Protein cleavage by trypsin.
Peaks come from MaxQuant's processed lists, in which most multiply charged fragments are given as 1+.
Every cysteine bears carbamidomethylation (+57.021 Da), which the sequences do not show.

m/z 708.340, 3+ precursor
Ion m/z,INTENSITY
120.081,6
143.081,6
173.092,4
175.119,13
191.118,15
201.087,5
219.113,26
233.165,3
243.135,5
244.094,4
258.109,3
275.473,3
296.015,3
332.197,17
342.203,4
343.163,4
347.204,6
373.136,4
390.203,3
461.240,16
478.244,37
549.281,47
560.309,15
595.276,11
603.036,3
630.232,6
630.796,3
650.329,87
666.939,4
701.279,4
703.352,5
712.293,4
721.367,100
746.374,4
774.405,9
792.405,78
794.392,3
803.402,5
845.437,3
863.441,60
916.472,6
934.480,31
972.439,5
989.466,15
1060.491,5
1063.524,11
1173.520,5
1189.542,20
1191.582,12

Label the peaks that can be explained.
imm(F)	120.081
int(AA)	143.081
int(AT)	173.092
y1	175.119
a2	191.118
int(AE)	201.087
b2	219.113
int(IE)	243.135
int(NE)	244.094
int(EGA)	258.109
b3	332.197
int(IEV)	342.203
int(EVN)	343.163
y3	347.204
int(NEE)	373.136
int(FIE)	390.203
b4	461.240
y4	478.244
y5	549.281
b5	560.309
y6	650.329
y7-H2O	703.352
y7	721.367
y8	792.405
b7	803.402
y9-H2O	845.437
y9	863.441
y10-H2O	916.472
y10	934.480
b9-NH3	972.439
b9	989.466
b10	1060.491
y11	1063.524
b11	1189.542
y13	1191.582

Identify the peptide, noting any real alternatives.
1. AFIEVNEEGAEAAAATAMATR (0.99)

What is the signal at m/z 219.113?
The peak at m/z 219.113 is the ion b2, which here means the first 2 residues (AF), charge 1+.

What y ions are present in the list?
y1, y3, y4, y5, y6, y7, y8, y9, y10, y11 and y13.